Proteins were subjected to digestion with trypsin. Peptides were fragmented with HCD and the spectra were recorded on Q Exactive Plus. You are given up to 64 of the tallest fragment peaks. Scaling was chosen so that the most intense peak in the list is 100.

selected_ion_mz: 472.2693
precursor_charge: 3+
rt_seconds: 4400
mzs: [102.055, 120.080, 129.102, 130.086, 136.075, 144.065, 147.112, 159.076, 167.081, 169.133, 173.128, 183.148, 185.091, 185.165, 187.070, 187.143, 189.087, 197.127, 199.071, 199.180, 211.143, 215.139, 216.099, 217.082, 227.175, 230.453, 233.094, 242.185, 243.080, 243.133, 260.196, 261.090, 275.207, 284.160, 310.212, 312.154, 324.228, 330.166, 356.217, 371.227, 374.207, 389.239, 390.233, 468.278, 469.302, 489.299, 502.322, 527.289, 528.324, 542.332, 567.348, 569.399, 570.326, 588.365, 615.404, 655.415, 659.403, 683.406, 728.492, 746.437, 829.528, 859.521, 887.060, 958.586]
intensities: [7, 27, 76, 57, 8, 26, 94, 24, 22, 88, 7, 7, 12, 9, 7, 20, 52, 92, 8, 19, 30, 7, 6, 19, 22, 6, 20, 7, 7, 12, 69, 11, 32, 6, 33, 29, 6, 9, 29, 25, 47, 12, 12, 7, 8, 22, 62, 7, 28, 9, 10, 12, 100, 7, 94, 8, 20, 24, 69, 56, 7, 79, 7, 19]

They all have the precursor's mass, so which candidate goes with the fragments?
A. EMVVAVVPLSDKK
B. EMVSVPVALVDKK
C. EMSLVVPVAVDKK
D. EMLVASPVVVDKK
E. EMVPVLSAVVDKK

Select E (EMVPVLSAVVDKK).

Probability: 99%
Peak assignments:
mz,ion
102.055,a1
129.102,y1-H2O
130.086,y1-NH3
147.112,y1
233.094,a2
243.080,b2-H2O
261.090,b2
275.207,y2
310.212,int PVL
371.227,int VLSA
390.233,y3
468.278,int PVLSA
489.299,y4
528.324,y10(2+)
567.348,int PVLSAV
588.365,y5
659.403,y6
746.437,y7
859.521,y8
958.586,y9